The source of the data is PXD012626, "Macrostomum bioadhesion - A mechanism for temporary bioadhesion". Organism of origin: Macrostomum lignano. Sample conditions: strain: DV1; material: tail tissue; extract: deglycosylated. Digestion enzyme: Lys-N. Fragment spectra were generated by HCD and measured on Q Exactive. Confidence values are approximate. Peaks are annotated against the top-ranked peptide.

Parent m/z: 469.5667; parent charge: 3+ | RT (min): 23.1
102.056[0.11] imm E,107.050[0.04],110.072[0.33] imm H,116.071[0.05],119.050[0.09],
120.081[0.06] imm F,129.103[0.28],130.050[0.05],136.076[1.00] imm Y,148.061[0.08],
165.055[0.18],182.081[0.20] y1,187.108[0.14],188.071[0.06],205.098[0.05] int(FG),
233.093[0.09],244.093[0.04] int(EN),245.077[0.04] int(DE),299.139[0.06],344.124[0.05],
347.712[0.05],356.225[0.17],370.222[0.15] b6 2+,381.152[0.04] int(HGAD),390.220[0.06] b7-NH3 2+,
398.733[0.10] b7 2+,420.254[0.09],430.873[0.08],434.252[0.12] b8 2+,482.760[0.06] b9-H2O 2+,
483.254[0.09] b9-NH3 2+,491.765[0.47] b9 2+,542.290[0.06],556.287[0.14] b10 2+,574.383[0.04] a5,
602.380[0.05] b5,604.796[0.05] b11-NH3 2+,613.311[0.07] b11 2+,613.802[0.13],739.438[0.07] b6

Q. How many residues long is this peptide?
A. Length: 12 residues.

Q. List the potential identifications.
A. KRFGLHGADENY
Est. probability: 0.99
Could also be: n/a

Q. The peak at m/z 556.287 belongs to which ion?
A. m/z 556.287 is b10 2+: the first 10 residues (KRFGLHGADE), charge 2+.

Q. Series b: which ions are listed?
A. b5, b6, b7, b8, b9, b10 and b11.

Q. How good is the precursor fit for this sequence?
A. The calculated m/z comes out at 469.5652, for an error of +3.1 ppm.